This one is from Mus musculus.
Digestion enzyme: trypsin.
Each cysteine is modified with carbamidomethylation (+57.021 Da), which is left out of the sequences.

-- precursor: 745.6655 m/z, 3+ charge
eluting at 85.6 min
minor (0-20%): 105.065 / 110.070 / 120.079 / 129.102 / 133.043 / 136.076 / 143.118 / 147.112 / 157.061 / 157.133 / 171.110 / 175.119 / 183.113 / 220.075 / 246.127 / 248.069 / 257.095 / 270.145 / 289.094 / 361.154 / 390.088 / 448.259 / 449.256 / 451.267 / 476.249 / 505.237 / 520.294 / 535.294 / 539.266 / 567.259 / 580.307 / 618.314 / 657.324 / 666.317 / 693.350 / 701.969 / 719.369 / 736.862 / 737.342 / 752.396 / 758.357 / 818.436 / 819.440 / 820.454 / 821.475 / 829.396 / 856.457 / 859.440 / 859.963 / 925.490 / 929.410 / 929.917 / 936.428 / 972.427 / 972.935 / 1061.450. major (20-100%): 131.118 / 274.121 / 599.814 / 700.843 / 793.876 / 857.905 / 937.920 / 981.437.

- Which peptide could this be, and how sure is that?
  LCSCGAADSDEGRYIEYIR
Probability correct: 99%
Close rivals: n/a

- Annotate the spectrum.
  {"175.119": "y1", "451.267": "y3", "580.307": "y4", "856.457": "y6", "535.294": "y8 2+", "599.814": "y9 2+", "657.324": "y10 2+", "700.843": "y11 2+", "758.357": "y12 2+", "793.876": "y13 2+", "829.396": "y14 2+", "857.905": "y15 2+", "937.920": "y16 2+", "981.437": "y17 2+", "1061.450": "y18 2+", "274.121": "b2", "361.154": "b3", "929.410": "y16-NH3 2+", "972.427": "y17-H2O 2+", "246.127": "a2", "220.075": "int CS-CO", "248.069": "int CS", "133.043": "imm(C(cam))", "136.076": "imm(Y)", "929.917": "y16-NH3 2+ isotope", "972.935": "y17-H2O 2+ isotope"}

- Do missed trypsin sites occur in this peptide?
  1 left uncut: after R13.